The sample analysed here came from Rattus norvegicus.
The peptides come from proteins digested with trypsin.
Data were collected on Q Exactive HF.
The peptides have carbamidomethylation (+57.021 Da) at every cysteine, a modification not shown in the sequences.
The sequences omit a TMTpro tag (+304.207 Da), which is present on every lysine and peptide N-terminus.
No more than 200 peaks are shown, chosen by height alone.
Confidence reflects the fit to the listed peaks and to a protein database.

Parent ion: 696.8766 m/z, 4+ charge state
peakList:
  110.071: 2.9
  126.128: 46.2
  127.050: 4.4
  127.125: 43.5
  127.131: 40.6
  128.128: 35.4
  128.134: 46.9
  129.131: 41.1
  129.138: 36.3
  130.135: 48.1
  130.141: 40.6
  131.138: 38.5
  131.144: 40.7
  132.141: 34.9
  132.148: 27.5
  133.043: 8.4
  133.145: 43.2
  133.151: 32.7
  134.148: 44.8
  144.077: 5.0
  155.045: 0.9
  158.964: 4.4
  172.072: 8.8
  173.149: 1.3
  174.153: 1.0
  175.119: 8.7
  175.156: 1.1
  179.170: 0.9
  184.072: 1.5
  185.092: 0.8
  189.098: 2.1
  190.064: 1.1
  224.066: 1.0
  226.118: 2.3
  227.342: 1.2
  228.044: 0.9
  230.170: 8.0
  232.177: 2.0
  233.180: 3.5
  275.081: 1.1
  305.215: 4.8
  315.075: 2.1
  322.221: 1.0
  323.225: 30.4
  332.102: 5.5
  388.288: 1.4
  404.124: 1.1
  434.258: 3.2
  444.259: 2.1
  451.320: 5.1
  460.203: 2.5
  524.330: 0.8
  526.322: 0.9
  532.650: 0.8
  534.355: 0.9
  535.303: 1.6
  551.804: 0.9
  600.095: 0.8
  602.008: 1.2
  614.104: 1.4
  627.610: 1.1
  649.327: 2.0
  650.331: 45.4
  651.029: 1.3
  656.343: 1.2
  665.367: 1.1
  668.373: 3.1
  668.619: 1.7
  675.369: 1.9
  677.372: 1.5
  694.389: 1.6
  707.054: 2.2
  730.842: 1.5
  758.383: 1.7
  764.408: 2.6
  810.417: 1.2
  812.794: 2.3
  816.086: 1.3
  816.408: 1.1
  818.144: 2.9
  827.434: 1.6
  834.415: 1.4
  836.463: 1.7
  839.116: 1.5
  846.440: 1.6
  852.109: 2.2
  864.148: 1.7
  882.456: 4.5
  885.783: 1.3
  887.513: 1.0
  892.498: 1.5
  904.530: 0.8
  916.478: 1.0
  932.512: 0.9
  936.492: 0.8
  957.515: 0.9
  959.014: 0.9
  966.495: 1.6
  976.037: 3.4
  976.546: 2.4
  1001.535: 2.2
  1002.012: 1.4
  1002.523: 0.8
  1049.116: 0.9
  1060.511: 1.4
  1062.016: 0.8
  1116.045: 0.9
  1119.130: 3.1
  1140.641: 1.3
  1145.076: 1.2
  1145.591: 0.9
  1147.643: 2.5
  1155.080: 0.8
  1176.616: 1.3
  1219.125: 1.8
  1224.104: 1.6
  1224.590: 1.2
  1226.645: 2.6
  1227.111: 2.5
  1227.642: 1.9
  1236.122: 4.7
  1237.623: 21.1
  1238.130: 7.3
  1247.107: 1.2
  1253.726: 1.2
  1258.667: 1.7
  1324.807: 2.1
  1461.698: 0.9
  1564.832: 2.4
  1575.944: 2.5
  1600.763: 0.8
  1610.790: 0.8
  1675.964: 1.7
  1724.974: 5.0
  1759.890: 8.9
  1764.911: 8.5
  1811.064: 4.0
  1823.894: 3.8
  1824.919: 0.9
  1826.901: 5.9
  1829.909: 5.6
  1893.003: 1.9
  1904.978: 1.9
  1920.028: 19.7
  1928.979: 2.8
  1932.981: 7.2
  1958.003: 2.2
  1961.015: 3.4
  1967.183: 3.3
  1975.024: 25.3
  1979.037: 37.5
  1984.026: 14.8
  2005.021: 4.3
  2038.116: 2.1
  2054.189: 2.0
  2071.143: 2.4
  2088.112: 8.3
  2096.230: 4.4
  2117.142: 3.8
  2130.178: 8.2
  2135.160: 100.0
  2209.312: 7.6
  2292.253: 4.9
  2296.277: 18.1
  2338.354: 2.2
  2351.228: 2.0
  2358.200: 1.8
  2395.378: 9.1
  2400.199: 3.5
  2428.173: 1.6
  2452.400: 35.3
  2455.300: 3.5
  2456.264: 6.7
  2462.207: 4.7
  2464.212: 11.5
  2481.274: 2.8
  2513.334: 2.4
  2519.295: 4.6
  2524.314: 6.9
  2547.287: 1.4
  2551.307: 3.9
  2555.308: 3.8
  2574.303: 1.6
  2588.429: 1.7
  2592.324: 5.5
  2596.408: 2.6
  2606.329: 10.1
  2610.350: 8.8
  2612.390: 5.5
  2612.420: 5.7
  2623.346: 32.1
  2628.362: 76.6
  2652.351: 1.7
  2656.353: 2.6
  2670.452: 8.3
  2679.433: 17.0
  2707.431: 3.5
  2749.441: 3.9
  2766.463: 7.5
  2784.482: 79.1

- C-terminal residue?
  Serine, i.e. S.

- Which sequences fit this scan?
  ETDPSPEERDKKPQES
Probability: 99%

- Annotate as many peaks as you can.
  126.128 (reporter), 127.125 (reporter), 127.131 (reporter), 128.128 (reporter), 128.134 (reporter), 129.131 (reporter), 129.138 (reporter), 130.135 (reporter), 130.141 (reporter), 131.138 (reporter), 131.144 (reporter), 132.141 (reporter), 132.148 (reporter), 133.145 (reporter), 133.151 (reporter), 134.148 (reporter), 305.215 (intact tag), 434.258 (b1), 460.203 (y4), 532.650 (y8+++), 535.303 (b2), 650.331 (b3), 651.029 (y11+++), 730.842 (b10++), 816.408 (b5-H2O), 834.415 (b5), 892.498 (y5), 976.037 (y11++), 976.546 (y11++ 13C), 1060.511 (b7), 1324.807 (y6), 1724.974 (y9), 2038.116 (y12), 2117.142 (y13-H2O), 2135.160 (y13), 2351.228 (y15), 2679.433 (b15), 2784.482 (precursor)

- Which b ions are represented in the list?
  b1, b2, b3, b5, b7, b10 and b15.

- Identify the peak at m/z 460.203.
  You are looking at y4 at m/z 460.203, which corresponds to the last 4 residues (PQES), charge 1+.

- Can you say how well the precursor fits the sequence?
  Theoretical m/z = 696.8763, thus error = +0.5 ppm.

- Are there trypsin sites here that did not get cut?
  2 skipped, after R9 and K11.